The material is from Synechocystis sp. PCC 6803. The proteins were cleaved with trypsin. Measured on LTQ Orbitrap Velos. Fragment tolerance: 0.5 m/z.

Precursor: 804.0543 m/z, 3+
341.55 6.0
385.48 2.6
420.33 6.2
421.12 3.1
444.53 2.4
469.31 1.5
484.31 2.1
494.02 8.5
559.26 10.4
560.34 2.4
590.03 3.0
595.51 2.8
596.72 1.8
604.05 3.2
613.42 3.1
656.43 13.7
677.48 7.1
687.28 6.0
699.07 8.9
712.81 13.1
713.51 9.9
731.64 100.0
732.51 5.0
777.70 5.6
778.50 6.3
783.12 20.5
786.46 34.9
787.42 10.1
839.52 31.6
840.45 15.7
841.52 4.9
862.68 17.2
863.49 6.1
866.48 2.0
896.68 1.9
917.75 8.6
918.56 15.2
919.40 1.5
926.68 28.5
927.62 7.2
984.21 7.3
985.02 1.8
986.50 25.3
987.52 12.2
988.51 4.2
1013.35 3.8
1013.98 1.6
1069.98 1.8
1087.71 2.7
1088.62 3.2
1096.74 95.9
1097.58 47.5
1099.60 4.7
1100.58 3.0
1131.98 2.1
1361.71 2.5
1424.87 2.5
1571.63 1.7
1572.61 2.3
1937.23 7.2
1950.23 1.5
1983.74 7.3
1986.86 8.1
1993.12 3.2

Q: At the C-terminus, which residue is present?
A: The residue is arginine (R).

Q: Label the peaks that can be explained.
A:
y3 +LPR 385.48
y4 +V 484.31
y5 +E 613.42
y7 +PE 839.52
y7++ 420.33
y8 +F 986.50
y8++ 494.02
y9 +I 1099.60
y14++ 862.68
y15++ +Q 926.68
y16++ +D 984.21
y17+++ +Q 699.07
y18++ +P 1096.74
y18+++ 731.64
y19++ +A 1131.98
b5 559.26
b6 +Q 687.28
b11++ 656.43
b12 +I 1424.87
b12++ 712.81
b13 +F 1571.63
b13++ 786.46
b17++ 1013.35
y5-H2O 595.51
y15-H2O++ 917.75
y18-H2O++ 1087.71
b5 M+1 560.34
y7 M+1 840.45
y8 M+1 987.52
y9 M+1 1100.58

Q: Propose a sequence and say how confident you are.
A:
1. M[+15.9949]APQDQPHENFIFPEEVLPR 0.99

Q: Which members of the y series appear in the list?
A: y3, y4, y5, y7, y8, y9, y14, y15, y16, y17, y18 and y19.

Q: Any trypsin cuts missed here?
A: No missed sites.

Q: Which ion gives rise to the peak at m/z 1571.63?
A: m/z 1571.63 is identified as b13, representing the first 13 residues (MAPQDQPHENFIF), charge 1+.

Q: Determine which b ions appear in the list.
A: b5, b6, b11, b12, b13 and b17.